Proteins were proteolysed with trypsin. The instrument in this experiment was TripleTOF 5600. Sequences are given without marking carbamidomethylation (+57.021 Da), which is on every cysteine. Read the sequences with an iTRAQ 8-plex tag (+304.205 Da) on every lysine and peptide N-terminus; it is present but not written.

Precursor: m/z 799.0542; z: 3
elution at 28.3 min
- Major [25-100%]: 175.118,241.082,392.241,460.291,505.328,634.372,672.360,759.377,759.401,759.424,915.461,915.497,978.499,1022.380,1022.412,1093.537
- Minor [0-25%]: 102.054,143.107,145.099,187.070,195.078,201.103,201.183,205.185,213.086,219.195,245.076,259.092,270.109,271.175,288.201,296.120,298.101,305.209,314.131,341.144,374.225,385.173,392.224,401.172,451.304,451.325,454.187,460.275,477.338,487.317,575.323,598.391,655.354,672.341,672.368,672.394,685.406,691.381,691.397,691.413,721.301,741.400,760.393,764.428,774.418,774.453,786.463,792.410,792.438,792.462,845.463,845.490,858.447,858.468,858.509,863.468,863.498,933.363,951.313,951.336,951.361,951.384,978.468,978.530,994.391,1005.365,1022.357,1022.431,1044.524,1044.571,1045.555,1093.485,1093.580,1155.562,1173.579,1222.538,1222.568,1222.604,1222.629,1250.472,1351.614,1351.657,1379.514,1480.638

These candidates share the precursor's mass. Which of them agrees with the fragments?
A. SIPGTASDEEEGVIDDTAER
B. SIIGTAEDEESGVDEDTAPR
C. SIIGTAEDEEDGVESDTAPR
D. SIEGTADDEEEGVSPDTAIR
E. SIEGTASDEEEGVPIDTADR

D; SIEGTADDEEEGVSPDTAIR.

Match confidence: almost certain
Fragment assignments:
* 759.401 = y7
* 915.497 = y9
* 460.291 = y4
* 634.372 = b3
* 1093.537 = b8
* 505.328 = b2
* 978.499 = b7
* 392.241 = b1
* 175.118 = y1
* 241.082 = int. EE-H2O
* 1222.568 = b9
* 792.438 = b5
* 1044.524 = y10
* 245.076 = int. DE
* 858.468 = y8
* 259.092 = int. EE
* 691.397 = b4
* 863.468 = b6
* 477.338 = a2
* 575.323 = y5
* 213.086 = int. PD
* 774.418 = b5-H2O
* 741.400 = y7-H2O
* 187.070 = int. EG
* 1173.579 = y11
* 102.054 = imm E
* 487.317 = b2-H2O
* 271.175 = y2-NH3
* 385.173 = int. PDTA
* 845.463 = b6-H2O
* 672.368 = y6
* 1351.614 = b10
* 288.201 = y2
* 1480.638 = b11
* 1155.562 = y11-H2O